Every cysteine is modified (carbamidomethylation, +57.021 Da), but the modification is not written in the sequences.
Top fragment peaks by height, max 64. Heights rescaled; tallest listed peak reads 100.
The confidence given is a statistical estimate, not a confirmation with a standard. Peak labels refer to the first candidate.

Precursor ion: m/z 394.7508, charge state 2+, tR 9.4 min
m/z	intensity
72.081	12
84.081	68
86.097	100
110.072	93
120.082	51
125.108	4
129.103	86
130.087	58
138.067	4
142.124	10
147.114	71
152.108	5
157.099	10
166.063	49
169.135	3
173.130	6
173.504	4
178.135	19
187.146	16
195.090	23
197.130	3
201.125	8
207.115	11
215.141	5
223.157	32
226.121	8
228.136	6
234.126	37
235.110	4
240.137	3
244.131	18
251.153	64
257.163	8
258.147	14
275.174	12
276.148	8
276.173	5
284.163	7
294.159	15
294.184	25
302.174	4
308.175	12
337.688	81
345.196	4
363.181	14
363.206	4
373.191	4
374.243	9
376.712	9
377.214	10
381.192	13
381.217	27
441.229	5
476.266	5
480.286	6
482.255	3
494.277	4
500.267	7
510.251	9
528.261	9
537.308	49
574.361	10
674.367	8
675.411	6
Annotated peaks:
147.114: y1+ +K
275.174: y2+ +Q
374.243: y3+ +V
574.361: y5+ +SI
675.411: y6+ +T
215.141: b2+ +LT
302.174: b3+ +S
129.103: y1-H2O+
130.087: y1-NH3+
257.163: y2-H2O+
258.147: y2-NH3+
197.130: b2-H2O+
284.163: b3-H2O+
187.146: a2+
72.081: imm. V
84.081: imm. K-NH3
86.097: imm. L/I
Top candidate: LTSIVQK [more likely than not] / LTSLVQK [less likely]
Mass alone cannot separate the I and L versions.
Precursor neutral mass: 787.487 Da

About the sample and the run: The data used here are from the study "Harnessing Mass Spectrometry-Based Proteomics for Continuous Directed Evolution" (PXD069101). Organism: Saccharomyces cerevisiae. Recorded for this sample: method: nano C18 LC, Orbitrap Fusion DDA, label-free. Proteins were cut into peptides with trypsin. Fragmentation: HCD.